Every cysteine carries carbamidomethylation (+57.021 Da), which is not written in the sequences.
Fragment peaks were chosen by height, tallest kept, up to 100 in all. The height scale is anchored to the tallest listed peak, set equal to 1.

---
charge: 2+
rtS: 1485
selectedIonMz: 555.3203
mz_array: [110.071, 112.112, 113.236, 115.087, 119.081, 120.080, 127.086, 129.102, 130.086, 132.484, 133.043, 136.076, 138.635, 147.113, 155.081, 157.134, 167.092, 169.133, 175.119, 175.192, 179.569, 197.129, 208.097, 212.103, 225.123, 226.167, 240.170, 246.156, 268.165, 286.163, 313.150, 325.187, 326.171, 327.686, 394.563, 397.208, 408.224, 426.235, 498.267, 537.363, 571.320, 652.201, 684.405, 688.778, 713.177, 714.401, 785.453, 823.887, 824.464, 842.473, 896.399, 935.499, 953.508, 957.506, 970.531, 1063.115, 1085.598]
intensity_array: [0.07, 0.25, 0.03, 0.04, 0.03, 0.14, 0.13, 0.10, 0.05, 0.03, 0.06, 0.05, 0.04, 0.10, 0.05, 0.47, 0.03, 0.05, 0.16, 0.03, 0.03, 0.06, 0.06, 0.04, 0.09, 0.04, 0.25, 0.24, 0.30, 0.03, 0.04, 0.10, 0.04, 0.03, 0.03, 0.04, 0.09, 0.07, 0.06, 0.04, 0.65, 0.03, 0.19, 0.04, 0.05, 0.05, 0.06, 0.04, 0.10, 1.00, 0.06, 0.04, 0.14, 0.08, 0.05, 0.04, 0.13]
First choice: (+26.02)-LQGTLPVEAR
Confidence: very likely, 85%
Modifications: an acetaldehyde adduct on the N-terminus | Mass error: +1.8 ppm | Explained intensity: 61% | Bond coverage: 7 of 9 | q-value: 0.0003 | Taxon: Homo sapiens | Neutral mass: 1108.626 Da
Annotated peaks: a1 112.112, int. PV-28 169.133, y1 175.119, int. PV 197.129, a2 240.170, y2 246.156, b2 268.165, y5^2+ 286.163, b3 325.187, int. PVE 326.171, int. PVEA 397.208, b4-18 408.224, b4 426.235, y5 571.320, y6 684.405, y7 785.453, y8-18 824.464, y8 842.473, y9-17 953.508, y9 970.531

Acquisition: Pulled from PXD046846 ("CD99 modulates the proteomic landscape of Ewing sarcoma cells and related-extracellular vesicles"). The biological source of the sample is Homo sapiens. Experimental condition: strain: TC-71; material: extracellular vesicles from cell culture medium; health: Ewing sarcoma; medium: IMDM with 10% vesicle-depleted fetal bovine serum; time: 24 h conditioning; extract: RIPA lysate, tryptic digest. The digestion used trypsin. Recorded on Q Exactive.